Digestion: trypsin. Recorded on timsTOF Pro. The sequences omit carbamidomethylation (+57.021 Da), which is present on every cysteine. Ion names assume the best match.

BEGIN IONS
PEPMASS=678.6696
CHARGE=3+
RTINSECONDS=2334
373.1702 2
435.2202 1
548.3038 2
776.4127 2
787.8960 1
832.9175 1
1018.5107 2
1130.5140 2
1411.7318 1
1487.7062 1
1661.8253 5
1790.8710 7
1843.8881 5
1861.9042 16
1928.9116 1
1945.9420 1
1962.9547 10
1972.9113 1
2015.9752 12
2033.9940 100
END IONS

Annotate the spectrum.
{"2033.9940": "precursor", "1861.9042": "y16", "1962.9547": "y17", "1790.8710": "y15", "1661.8253": "y14", "1843.8881": "y16-H2O", "776.4127": "y7", "1130.5140": "b10", "373.1702": "b4", "1018.5107": "y9", "548.3038": "y5", "787.8960": "y13 2+", "1411.7318": "y12", "1945.9420": "y17-NH3", "435.2202": "y4"}

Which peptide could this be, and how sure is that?
ATAESYKQHNQDLINSSK 99%

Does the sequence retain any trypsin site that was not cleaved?
Yes; the enzyme missed 1, after K7.

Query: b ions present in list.
b4 and b10.

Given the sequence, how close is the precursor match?
The theoretical value, m/z 678.6677, yields a relative error of +2.7 ppm.